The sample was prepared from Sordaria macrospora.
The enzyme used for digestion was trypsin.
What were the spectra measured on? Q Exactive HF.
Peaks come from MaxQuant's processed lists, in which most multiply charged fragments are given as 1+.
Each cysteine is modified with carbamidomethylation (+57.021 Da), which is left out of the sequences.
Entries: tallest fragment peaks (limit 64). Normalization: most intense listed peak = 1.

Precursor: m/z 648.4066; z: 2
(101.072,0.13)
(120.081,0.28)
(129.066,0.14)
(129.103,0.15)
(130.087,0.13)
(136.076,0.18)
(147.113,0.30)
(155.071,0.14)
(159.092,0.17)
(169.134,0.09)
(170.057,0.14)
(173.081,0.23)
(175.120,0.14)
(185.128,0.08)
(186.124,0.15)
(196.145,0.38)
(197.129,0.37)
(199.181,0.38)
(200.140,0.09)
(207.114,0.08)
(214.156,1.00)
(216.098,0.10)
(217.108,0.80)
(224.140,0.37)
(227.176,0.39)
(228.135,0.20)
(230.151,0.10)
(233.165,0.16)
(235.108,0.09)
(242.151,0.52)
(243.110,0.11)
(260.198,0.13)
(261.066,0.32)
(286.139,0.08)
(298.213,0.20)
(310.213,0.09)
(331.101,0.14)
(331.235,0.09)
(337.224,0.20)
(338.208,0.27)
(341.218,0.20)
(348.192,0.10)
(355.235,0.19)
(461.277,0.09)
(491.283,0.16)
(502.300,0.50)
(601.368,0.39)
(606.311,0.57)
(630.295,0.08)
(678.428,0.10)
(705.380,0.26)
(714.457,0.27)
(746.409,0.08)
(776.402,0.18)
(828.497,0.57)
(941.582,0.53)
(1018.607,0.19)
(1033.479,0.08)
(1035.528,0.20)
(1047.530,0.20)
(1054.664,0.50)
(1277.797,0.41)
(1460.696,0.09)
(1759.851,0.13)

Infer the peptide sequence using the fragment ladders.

In neutral form, the 2+ precursor at m/z 648.4066 has a mass of 1294.799 Da.

The y series goes from the C-terminus, and its starting value is water plus a proton (19.018):
y1 147.113: +128.095 = K
y2 260.198: +113.085 = L/I
y3 331.235: +71.037 = A
y5 502.300: +171.065 = a gap that may be G + N (this step gives no order)
y6 601.368: +99.068 = V
y7 714.457: +113.089 = L/I
y8 828.497: +114.040 = N
y9 941.582: +113.085 = L/I
y10 1054.664: +113.082 = L/I
Last y -> MH+ (whole peptide): 241.14 = a gap that may be L/I + Q (this step gives no order)

b series, N-terminal residue first, counted from a proton (1.007):
b2 242.151: +241.144 = a gap that may be L/I + Q (this step gives no order)
b3 355.235: +113.084 = L/I

So far the sequence reads [241.144 Da]LLNLV[171.065 Da]ALK, with masses in place of the unread parts. I and L are not distinguished.

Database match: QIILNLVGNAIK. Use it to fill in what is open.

QI weighs 241.143, for the gap of 241.144.
GN weighs 171.064, for the gap of 171.065.
Total: 1294.797 Da calculated, 1294.799 Da from the precursor.

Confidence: confident
Matched peaks: a2 (214.156), y8 (828.497), y9 (941.582), b2 (242.151), y10 (1054.664), y5 (502.300), y6 (601.368), II internal (227.176), II-CO internal (199.181), b2-H2O (224.140), y1 (147.113), y7 (714.457), b3-NH3 (338.208), b3-H2O (337.224), ILN internal (341.218), LN internal (228.135), b10-H2O (1018.607), b3 (355.235), y1-H2O (129.103), y1-NH3 (130.087), y2 (260.198), a1 (101.072), GNA internal (243.110), LN-CO internal (200.140), y3 (331.235), AI internal (185.128)